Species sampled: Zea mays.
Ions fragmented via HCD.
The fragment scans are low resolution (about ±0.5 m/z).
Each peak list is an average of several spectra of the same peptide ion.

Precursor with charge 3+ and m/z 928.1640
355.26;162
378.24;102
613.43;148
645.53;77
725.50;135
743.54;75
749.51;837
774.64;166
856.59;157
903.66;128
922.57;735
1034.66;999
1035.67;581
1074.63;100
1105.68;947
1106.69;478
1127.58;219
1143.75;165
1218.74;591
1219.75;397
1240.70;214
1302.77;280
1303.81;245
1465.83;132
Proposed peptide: YGLLAEGQNKLDYVLALTAENFLAR, 90%
Modified residues: none
Molecular formula: C127H200N32O38
Monoisotopic mass: 2781.4701 Da
Intensity explained: 71%
Bond coverage: 8 of 24
Annotation:
613.43 → y_16+++
749.51 → y_6
1034.66 → y_9
1035.67 → y_9 iso1
1074.63 → b_10
1105.68 → y_10
1106.69 → y_10 iso1
1218.74 → y_11
1219.75 → y_11 iso1
1302.77 → b_12
1303.81 → b_12 iso1
1465.83 → b_13